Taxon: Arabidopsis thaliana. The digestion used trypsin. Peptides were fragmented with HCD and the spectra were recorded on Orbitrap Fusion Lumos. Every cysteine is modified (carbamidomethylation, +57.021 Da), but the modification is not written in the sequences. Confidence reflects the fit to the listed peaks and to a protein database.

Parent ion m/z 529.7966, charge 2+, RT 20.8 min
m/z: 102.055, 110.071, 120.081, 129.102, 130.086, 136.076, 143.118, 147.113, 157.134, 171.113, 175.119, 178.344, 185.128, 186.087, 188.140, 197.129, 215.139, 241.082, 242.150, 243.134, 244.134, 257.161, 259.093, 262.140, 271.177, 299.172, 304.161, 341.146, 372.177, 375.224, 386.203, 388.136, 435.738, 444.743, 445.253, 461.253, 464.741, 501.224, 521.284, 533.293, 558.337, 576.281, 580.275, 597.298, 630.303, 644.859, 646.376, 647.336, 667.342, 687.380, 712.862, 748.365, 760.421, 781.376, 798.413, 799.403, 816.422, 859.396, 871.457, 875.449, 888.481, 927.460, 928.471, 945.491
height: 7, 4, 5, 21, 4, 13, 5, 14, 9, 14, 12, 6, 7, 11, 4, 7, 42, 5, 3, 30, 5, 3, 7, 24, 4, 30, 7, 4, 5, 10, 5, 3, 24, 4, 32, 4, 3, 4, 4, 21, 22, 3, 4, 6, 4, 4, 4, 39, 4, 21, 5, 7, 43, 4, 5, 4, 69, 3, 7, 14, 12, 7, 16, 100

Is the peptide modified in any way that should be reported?
No.

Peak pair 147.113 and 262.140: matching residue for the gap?
The step is 115.027; aspartate (D) has residue mass 115.027 and matches it.

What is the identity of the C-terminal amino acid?
K, that is, lysine.

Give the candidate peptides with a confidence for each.
* IGQLNSAIDK (99%)

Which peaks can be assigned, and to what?
y1-H2O (129.102) | y1-NH3 (130.086) | a2 (143.118) | y1 (147.113) | internal-AI-CO (157.134) | b2 (171.113) | internal-AI (185.128) | internal-GQ (186.087) | internal-QL (242.150) | y2 (262.140) | a3 (271.177) | b3 (299.172) | y3 (375.224) | internal-LNSA (386.203) | y8-H2O++ (435.738) | y8++ (444.743) | y9-NH3++ (464.741) | parent-NH3++ (521.284) | y5 (533.293) | y6 (647.336) | b7-NH3 (667.342) | y7 (760.421) | y8-NH3 (871.457) | y8 (888.481) | y9-NH3 (928.471)
Further peaks fit a co-eluting peptide: IEEELGNVR [z=2] - y1 (175.119) | b2 (243.134) | b3 (372.177) | y4 (445.253) | y5 (558.337) | y6 (687.380) | y7 (816.422)